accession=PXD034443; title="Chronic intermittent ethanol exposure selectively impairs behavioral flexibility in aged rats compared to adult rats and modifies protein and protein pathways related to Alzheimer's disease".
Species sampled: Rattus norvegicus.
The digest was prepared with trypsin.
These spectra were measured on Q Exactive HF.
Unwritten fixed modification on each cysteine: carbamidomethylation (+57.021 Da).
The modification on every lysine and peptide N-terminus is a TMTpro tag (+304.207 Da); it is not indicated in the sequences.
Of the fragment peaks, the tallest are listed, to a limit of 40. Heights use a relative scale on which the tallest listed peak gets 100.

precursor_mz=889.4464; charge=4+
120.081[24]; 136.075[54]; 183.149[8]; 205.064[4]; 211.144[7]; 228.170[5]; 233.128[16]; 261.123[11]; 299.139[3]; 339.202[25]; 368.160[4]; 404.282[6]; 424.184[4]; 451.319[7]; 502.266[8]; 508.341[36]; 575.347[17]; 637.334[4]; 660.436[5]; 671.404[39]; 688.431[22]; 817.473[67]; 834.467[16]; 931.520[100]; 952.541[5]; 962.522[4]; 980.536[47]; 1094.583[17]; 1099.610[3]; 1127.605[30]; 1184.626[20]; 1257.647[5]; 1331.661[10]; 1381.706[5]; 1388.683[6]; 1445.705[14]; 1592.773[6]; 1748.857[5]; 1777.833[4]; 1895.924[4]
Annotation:
y1: 451.319
y2: 508.341
y3: 671.404
y4: 834.467
y5: 931.520
y6: 1094.583
y7: 1257.647
b1: 404.282
b3: 575.347
b4: 688.431
b5: 817.473
b6: 980.536
b7: 1127.605
b8: 1184.626
b9: 1331.661
b10: 1388.683
b11: 1445.705
b12: 1592.773
b6-H2O: 962.522
b11-CH4SO: 1381.706
b14-CH4SO: 1748.857
b15-CH4SO: 1895.924
a4: 660.436
a6: 952.541
a7: 1099.610
PL-CO internal: 183.149
GM(+15.99) internal: 205.064
PL internal: 211.144
YP-CO internal: 233.128
YP internal: 261.123
PLQ internal: 339.202
YFG internal: 368.160
YYP internal: 424.184
PLQY internal: 502.266
Imm-F: 120.081
Imm-Y: 136.075
Top candidate: VGNIEYFGM(+15.99)GGFYGFPLQYYPYYGK - near certain
Chemical formula: C161[13C]14H238N30[15N]4O43S | Precursor error: +0.3 ppm | Matched intensity: 98% | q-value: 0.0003 | From protein: Sodium/potassium-transporting ATPase subunit beta-1 (Atp1b1, P07340) | Position in protein: 225-249 | Taxon: Rattus norvegicus | Precursor neutral mass: 3553.756 Da | Order taken from the database: G2-N3, Y13-Q18